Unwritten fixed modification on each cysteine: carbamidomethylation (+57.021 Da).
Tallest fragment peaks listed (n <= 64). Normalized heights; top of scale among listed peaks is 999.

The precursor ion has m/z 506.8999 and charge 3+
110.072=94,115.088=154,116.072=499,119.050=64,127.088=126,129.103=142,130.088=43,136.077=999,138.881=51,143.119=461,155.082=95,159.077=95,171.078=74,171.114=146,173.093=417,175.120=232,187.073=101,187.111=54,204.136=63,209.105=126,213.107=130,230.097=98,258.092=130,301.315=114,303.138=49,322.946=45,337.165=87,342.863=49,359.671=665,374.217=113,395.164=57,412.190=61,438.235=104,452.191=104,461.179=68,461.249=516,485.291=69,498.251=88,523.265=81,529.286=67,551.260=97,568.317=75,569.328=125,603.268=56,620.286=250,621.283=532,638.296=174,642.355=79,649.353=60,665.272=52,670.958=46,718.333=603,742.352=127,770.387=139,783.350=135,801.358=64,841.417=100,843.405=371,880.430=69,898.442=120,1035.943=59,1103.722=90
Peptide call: AHQDVSYPCSGAAR (near certain)
Mods: only the fixed ones | Formula: C62H95N21O22S | Calculated mass: 1517.6681 Da | Mass error: +6.4 ppm | Explained intensity: 51% | Bond coverage: 10 of 13 | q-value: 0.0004 | Source protein: Collagen alpha-2(XI) chain (COL11A2, P13942) | Specificity: one end was not made by the enzyme | Residues the ladder does not order: A1-H2, G11-A13
What each peak is:
* 136.08 = imm Y
* 359.67 = y7²⁺
* 718.33 = y7
* 621.28 = y6
* 461.25 = y5
* 620.29 = b6-H2O
* 175.12 = y1
* 638.30 = b6
* 783.35 = b7-H2O
* 258.09 = PC internal
* 209.11 = b2
* 374.22 = y4
* 452.19 = b4
* 230.10 = PC-CO internal
* 551.26 = b5
* 110.07 = imm H
* 337.17 = b3
* 523.27 = a5
* 801.36 = b7
* 603.27 = y6-H2O

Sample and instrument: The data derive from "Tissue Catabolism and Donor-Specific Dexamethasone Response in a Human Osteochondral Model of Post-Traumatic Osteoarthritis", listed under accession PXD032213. Derived from Homo sapiens. Recorded for this sample: material: explant culture medium; clinical group: normal (Collins grade 0-1); treatment: no treatment; time: pooled medium days 3-21; medium: low-glucose phenol red-free DMEM. Proteins were cut into peptides with trypsin. How were the spectra acquired? On Q Exactive HF-X, using HCD.